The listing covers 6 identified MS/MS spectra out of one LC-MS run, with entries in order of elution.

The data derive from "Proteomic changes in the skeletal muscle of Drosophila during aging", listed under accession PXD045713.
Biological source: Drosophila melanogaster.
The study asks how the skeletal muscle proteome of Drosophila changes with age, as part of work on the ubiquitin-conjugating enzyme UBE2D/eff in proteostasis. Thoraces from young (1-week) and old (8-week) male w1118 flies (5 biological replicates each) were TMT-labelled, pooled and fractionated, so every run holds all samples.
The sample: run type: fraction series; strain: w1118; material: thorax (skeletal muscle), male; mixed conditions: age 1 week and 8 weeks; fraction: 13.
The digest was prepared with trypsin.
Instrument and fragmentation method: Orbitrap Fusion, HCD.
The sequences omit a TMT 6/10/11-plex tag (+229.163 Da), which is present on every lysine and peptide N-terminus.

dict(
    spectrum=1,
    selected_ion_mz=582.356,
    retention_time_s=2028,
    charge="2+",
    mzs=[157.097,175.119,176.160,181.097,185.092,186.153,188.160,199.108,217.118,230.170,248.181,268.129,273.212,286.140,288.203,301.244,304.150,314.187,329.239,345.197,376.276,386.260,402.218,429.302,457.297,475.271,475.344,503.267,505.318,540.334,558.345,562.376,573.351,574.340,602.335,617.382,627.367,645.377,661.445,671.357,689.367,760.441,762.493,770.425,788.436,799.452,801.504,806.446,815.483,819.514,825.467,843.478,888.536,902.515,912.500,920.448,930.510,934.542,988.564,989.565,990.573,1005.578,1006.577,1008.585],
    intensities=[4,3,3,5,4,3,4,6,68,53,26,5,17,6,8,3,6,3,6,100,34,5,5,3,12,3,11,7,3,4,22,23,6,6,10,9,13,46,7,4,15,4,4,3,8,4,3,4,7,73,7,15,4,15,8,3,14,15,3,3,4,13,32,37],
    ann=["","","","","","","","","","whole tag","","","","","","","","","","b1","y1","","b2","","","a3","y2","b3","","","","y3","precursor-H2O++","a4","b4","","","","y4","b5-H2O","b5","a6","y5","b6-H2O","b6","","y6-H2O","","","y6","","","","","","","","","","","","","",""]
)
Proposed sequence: DGTVSVK (0.99)

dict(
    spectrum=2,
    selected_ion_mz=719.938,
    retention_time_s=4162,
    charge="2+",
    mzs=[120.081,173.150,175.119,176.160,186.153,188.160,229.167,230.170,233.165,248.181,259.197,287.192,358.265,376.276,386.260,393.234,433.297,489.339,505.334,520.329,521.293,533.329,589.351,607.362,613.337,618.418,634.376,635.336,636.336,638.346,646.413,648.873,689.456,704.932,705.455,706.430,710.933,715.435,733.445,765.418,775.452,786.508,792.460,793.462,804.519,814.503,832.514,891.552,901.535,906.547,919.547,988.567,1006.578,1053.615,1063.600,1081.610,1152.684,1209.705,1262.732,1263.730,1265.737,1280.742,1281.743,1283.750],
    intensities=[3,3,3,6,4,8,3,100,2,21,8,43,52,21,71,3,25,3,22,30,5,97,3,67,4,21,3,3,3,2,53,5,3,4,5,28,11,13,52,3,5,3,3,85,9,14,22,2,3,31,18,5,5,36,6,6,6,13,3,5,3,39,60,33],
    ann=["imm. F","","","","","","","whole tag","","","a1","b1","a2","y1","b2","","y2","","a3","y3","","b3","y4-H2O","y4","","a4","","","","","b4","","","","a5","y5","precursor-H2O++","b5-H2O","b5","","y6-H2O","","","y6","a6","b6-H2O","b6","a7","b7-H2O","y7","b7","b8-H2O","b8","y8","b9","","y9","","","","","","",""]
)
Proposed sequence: GVFISVSSGK (0.99)

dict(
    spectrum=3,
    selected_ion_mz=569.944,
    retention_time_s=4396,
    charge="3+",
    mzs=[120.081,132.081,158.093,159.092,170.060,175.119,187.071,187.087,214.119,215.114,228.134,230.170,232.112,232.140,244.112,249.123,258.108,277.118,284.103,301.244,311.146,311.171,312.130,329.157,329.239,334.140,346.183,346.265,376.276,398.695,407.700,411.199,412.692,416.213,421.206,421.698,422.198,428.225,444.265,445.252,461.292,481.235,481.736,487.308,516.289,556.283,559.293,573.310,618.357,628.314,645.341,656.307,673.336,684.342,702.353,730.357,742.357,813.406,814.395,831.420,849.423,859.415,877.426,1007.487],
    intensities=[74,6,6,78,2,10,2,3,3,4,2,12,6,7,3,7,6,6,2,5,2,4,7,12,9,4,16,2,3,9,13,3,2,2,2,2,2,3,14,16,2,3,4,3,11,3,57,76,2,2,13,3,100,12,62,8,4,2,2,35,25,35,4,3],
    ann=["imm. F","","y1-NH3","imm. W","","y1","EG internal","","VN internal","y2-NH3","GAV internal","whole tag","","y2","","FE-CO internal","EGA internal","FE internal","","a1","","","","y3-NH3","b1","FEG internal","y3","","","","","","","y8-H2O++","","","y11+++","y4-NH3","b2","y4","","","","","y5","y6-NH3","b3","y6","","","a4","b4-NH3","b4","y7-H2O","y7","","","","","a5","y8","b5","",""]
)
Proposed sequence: VDDNWFEGAVNGR (0.90)

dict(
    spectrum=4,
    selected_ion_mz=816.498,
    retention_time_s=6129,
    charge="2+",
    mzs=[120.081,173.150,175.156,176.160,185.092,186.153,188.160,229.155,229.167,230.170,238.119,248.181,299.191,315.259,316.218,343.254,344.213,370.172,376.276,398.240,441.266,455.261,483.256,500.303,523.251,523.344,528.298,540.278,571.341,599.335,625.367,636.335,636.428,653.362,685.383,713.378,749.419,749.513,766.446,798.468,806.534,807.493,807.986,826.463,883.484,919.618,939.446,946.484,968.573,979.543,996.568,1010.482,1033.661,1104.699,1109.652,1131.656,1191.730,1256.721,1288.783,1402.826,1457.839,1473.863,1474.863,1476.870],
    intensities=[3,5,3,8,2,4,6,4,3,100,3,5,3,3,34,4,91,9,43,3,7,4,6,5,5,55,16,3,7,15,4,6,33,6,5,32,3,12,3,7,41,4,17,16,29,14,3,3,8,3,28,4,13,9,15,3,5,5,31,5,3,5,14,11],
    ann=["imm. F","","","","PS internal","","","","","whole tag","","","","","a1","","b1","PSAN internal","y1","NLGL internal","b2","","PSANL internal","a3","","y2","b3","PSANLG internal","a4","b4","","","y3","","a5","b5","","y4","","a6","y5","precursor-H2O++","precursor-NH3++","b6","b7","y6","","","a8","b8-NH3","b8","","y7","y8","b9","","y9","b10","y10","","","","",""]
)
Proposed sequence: NPSANLGLIFK (0.99)

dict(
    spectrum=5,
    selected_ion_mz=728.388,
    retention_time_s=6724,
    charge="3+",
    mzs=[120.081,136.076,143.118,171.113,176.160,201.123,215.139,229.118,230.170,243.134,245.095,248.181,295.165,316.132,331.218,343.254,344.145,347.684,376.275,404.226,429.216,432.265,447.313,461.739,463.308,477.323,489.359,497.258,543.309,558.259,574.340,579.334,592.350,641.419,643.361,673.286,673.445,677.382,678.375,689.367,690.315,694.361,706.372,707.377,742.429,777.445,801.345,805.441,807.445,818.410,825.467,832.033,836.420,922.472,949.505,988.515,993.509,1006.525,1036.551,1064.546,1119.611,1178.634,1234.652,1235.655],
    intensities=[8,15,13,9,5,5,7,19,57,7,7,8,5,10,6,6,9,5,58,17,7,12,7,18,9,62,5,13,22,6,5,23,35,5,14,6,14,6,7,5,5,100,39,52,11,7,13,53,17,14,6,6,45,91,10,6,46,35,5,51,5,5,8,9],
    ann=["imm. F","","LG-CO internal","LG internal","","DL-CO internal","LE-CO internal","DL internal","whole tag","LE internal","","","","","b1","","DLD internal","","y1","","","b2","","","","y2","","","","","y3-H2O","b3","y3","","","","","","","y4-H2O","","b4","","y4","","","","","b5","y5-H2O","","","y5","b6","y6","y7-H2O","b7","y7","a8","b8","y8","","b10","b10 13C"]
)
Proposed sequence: TTFDLDAALGLEDDTK (0.99)

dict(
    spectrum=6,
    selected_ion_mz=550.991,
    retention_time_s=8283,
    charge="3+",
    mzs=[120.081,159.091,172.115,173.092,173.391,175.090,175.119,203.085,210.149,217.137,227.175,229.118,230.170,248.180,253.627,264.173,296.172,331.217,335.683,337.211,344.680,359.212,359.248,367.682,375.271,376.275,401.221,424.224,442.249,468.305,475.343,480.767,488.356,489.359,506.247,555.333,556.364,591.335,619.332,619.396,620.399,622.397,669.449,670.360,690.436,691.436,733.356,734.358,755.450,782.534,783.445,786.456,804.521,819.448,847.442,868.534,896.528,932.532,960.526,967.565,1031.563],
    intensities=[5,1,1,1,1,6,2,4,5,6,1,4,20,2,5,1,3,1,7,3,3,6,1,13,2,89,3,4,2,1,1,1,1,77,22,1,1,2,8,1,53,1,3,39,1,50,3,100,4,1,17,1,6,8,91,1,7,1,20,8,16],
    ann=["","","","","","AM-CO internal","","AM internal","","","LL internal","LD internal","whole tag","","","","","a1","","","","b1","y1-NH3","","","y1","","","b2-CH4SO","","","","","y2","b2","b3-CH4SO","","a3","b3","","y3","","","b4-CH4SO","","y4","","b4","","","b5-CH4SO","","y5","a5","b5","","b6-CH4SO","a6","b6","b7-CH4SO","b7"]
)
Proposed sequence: EM[Oxidation]LDLLAMLK (0.99)